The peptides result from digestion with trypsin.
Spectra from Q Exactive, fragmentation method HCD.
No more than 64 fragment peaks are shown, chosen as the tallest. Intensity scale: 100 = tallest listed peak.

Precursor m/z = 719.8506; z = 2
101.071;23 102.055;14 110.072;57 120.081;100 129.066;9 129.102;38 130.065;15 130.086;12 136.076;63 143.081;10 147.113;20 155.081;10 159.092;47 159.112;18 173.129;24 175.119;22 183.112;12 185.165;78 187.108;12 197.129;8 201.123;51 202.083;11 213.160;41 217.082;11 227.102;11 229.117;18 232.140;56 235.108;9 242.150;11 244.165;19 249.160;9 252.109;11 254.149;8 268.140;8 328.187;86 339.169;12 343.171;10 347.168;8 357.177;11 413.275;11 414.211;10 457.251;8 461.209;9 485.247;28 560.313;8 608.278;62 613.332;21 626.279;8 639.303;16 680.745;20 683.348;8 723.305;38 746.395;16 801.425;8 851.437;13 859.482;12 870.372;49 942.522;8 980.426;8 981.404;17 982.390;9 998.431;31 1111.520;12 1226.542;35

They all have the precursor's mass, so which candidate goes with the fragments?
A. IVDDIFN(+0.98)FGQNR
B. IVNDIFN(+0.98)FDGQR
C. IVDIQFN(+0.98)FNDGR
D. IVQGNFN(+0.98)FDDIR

IVDIQFN(+0.98)FNDGR, candidate C.

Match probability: 0.99
Fragment ions:
ion	m/z
immonium Q	101.071
immonium F	120.081
y1	175.119
a2	185.165
int(DI-CO)	201.123
b2	213.160
int(DI)	229.117
y2	232.140
int(IQ)	242.150
b3	328.187
y3	347.168
int(DIQ)	357.177
y4	461.209
y5	608.278
y6	723.305
y7	870.372
y8-H2O	980.426
y8-NH3	981.404
y8	998.431
y9	1111.520
y10	1226.542